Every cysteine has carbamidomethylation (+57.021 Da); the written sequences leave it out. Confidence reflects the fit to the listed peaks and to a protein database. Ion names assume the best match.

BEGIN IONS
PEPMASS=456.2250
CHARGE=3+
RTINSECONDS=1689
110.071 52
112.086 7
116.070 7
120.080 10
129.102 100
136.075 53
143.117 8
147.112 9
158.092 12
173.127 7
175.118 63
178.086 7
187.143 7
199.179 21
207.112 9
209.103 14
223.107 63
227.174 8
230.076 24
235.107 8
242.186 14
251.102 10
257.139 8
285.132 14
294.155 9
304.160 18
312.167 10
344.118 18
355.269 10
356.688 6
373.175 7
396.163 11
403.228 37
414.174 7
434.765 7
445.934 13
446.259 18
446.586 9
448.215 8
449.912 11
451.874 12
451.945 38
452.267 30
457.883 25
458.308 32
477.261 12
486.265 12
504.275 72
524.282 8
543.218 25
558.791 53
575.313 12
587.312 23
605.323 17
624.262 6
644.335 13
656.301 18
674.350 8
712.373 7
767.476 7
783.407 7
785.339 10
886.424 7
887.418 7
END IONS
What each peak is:
y4 504.275
y1 175.118
a2 223.107
imm(Y) 136.075
y10(2+) 558.791
imm(H) 110.071
y2 304.160
y1-NH3 158.092
y9(2+) 477.261
y5 575.313
y4-H2O 486.265
b2 251.102
y7 783.407
y6 712.373
imm(R-NH3) 112.086
y6(2+) 356.688
Potential peptides: {"SYYAVAHAVTER": "90%"}
Modified residues: none
Monoisotopic mass: 1365.6677 Da
Mass error: -10.6 ppm
Bond coverage: 8 of 11
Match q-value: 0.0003
Protein match: SWI/SNF-related matrix-associated actin-dependent regulator of chromatin subfamily A member 4 (SMARCA4, P51532)
Residues: 730-741
Organism: Homo sapiens
Observed mass: 1365.653 Da
Cleavage: one end was not made by the enzyme
Stretches of unproven order: S1-Y2, A4-V5, V9-T10

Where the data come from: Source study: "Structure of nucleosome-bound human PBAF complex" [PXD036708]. The sample comes from Homo sapiens. Sample details: strain: Expi293F; material: purified recombinant PBAF complex bound to acetylated nucleosome; treatment: DSS cross-linking with ADP-BeF3. For digestion, trypsin was used. Precursors were fragmented using HCD; instrument: Q Exactive.